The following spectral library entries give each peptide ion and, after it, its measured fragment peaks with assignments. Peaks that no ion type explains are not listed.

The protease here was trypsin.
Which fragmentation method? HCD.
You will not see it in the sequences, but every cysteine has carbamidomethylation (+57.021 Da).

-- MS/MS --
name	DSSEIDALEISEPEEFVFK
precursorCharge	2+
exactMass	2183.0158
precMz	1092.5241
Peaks
(895.462 : 100) "y7"
(1111.542 : 93) "y9"
(1354.666 : 62) "y11 iso1"
(540.317 : 62) "y4"
(1224.626 : 60) "y10"
(419.142 : 60) "b4"
(401.131 : 55) "b4-H2O"
(503.217 : 54) "internal PEEF"
(1353.665 : 53) "y11"
(294.183 : 51) "y2"
(356.147 : 51) "internal EPE"
(1466.736 : 47) "y12"
(718.292 : 35) "b7"
(393.251 : 26) "y3"
(514.214 : 25) "b5-H2O"
Conf.: probable, 90%